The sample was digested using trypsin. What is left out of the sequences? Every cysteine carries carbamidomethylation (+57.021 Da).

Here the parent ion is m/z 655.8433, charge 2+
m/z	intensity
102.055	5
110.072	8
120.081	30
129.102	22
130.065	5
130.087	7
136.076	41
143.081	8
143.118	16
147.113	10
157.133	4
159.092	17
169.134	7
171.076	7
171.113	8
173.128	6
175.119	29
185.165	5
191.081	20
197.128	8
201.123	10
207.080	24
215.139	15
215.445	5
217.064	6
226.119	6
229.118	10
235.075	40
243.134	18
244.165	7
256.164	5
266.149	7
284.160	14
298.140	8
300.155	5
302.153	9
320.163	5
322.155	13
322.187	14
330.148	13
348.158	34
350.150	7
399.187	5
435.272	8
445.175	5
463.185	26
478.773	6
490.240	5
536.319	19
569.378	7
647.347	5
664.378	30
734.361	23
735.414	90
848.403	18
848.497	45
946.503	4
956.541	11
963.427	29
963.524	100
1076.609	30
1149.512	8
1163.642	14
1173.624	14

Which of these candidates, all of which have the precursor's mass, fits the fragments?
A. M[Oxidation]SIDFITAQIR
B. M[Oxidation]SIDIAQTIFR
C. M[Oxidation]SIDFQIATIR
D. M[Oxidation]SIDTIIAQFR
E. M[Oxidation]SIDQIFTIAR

B
The b and y ion matches total 8 for A, 13 for B, 8 for C, 9 for D and 8 for E.

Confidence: 0.99
Fragment assignments: F immonium (120.081); b2-CH4SO+ (171.076); int. SI-CO (173.128); y1+ (175.119); int. TI-H2O (197.128); int. SI (201.123); a2+ (207.080); int. TI (215.139); b2-H2O+ (217.064); int. ID (229.118); b2+ (235.075); b3-CH4SO+ (284.160); int. DIA (300.155); a3+ (320.163); y2+ (322.187); b3-H2O+ (330.148); b3+ (348.158); b4-CH4SO+ (399.187); y3+ (435.272); b4-H2O+ (445.175); b4+ (463.185); y4+ (536.319); y5-NH3+ (647.347); y5+ (664.378); y6+ (735.414); y7+ (848.497); y8-NH3+ (946.503); y8+ (963.524); y9+ (1076.609); y10+ (1163.642)